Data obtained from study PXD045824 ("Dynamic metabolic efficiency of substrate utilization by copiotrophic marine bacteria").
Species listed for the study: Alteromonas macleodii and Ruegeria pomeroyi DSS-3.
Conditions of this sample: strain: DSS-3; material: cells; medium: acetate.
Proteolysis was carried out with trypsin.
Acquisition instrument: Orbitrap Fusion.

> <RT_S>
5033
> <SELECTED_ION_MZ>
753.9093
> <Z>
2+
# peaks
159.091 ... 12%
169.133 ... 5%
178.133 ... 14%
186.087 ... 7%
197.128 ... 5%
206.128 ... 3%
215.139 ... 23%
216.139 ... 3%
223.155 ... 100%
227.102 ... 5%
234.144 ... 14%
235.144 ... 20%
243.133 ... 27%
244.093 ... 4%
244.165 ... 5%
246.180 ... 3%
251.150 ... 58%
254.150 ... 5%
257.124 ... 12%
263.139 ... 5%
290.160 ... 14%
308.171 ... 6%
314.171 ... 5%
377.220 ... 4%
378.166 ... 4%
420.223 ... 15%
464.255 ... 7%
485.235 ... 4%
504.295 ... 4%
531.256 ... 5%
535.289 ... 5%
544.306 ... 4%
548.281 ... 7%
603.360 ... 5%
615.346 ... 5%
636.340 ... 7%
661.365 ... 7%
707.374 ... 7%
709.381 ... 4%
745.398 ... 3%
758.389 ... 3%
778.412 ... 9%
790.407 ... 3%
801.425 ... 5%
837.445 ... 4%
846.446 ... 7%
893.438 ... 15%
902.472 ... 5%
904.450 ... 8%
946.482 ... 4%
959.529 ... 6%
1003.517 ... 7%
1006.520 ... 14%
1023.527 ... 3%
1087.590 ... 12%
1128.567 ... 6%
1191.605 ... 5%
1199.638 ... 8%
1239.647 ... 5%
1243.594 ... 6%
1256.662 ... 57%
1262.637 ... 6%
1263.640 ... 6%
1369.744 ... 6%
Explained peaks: 234.144 is y2+ | 420.223 is y3+ | 548.281 is y4+ | 661.365 is y5+ | 790.407 is y6+ | 904.450 is y7+ | 1003.517 is y8+ | 1199.638 is y10+ | 1256.662 is y11+ | 1369.744 is y12+ | 251.150 is b2+ | 308.171 is b3+ | 504.295 is b5+ | 603.360 is b6+ | 846.446 is b8+ | 959.529 is b9+ | 1087.590 is b10+ | 531.256 is y4-NH3+ | 290.160 is b3-H2O+ | 535.289 is b10-H2O++ | 223.155 is a2+ | 745.398 is p-NH3++ | 169.133 is internal PV-CO | 197.128 is internal PV | 244.093 is internal NE | 254.150 is internal GPV | 485.235 is internal NELQ | 159.091 is imm W
Top hit: HIGPVVNELQWSK, probability 99%
Mods: none
Elemental formula: C69H107N19O19
Calculated monoisotopic mass: 1505.7991 Da
Mass error: +3.3 ppm
Explained intensity: 59%
Bond coverage: 10 of 12
Organism: Ruegeria pomeroyi
Precursor neutral mass: 1505.804 Da
Probably mixed in: LEAGQLDAATASMVK [z=2] - 243.133 is b2+ | 246.180 is y2+ | 314.171 is b3+ | 377.220 is y3+ | 464.255 is y4+ | 636.340 is y6+ | 707.374 is y7+ | 778.412 is y8+ | 893.438 is y9+ | 1006.520 is y10+ | 1191.605 is y12+ | 1262.637 is y13+